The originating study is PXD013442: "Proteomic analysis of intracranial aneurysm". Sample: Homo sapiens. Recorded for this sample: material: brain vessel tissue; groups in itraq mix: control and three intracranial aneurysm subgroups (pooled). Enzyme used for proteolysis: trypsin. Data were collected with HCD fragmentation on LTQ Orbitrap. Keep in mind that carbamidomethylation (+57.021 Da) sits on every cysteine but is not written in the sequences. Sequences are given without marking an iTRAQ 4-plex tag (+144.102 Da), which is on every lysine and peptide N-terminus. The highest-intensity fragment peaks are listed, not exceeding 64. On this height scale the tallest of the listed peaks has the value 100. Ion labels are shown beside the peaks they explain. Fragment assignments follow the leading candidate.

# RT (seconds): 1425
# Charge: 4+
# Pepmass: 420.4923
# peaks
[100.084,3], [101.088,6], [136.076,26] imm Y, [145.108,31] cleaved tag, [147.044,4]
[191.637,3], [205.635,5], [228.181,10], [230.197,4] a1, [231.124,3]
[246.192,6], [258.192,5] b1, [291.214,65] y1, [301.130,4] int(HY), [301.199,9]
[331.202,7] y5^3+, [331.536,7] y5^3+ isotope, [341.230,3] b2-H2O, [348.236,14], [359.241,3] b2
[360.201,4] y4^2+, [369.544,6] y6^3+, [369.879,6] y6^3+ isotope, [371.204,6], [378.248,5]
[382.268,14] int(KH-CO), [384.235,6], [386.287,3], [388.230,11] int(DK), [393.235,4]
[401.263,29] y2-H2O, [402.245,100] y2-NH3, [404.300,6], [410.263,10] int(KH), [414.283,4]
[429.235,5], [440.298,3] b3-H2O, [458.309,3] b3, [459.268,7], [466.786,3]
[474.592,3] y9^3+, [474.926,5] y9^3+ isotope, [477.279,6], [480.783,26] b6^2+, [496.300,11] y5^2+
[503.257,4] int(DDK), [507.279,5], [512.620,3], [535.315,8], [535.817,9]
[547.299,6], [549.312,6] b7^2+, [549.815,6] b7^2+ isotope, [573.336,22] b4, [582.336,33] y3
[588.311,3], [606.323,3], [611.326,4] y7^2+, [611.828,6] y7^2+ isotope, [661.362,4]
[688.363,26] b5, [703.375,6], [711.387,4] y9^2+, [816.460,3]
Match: ITVDDKHYQK - 99%
PTMs: only the fixed ones
Theoretical neutral mass: 1677.9415 Da
Share of listed intensity explained: 75%
Bonds covered: 8 of 9
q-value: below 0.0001
Source protein: Alpha-S2-casein (CSN1S2, P02663)
Taxon: Bos taurus
Order not fixed by the main ion series: Y8-Q9